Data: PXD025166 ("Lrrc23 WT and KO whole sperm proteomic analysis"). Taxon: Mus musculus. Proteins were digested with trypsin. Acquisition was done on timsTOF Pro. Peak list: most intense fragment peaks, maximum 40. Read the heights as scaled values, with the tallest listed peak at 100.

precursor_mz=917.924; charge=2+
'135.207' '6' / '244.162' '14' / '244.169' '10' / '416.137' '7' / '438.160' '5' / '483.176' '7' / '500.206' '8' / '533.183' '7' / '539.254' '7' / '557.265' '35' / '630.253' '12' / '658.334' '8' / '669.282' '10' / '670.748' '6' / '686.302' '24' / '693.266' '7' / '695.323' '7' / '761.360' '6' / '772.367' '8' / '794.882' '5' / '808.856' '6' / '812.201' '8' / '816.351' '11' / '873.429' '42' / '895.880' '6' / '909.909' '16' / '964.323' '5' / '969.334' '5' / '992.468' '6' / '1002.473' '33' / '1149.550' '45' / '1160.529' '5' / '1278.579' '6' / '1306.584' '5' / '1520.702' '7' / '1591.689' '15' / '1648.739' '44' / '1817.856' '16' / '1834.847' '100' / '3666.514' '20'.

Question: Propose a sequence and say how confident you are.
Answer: {"SVQNQEFETNEDGIPK": "very strong, 99%"}

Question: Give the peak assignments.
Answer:
y2: 244.169
y6: 658.334
y8: 873.429
y9: 1002.473
y10: 1149.550
y11: 1278.579
y13: 1520.702
y14: 1648.739
b5: 557.265
b6: 686.302
b14: 1591.689
y12-NH3^2: 695.323
b5-H2O: 539.254
b6-NH3: 669.282
b7-NH3: 816.351
precursor: 1834.847
internal QNQE: 500.206

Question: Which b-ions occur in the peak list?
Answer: b5, b6 and b14.

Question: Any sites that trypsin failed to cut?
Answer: It has none.

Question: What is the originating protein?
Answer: Serine/threonine-protein kinase 31 (Stk31, Q99MW1), residues 923 to 938.

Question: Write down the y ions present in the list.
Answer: y2, y6, y8, y9, y10, y11, y13 and y14.